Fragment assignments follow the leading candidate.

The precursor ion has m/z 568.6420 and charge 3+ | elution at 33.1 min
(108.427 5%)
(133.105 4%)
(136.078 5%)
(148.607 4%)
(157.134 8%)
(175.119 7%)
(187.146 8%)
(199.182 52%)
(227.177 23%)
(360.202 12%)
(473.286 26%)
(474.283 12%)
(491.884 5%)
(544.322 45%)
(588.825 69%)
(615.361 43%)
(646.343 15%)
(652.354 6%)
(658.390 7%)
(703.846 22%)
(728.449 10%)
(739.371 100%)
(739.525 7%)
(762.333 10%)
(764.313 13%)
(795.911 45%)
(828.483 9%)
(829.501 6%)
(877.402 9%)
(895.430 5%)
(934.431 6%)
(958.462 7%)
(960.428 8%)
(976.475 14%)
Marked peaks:
  175.119 y1+ +R
  360.202 y3+ +NA
  473.286 y4+ +I
  544.322 y5+ +A
  615.361 y6+ +A
  728.449 y7+ +L
  829.501 y8+ +T
  588.825 y11++ +PD[Cation:Na]I
  646.343 y12++ +D
  703.846 y13++ +D
  739.371 y14++ +A
  795.911 y15++ +L
  227.177 b2+ +LL
  762.333 b7+
  976.475 b9+ +IT
  958.462 b9-H2O+
  199.182 a2+
Candidate peptides: {"LLADDPDITLAAINAR + a sodium ion in place of a proton (+21.982 Da) (site open)": 0.90}
Protein match: Glyceraldehyde-3-phosphate dehydrogenase (gap, A0A4P6HKA0) | Position in protein: 20-35 | Neutral mass: 1702.904 Da

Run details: Experimental condition: material: cells; genotype: wild type; treatment: electron donor: ethanol; dose: 20 mM; medium: sulfate basal medium with cobalt and vitamin B12; time: mid-exponential phase. Peptides were produced with trypsin as the protease. Measured on Orbitrap Exploris 480 (HCD).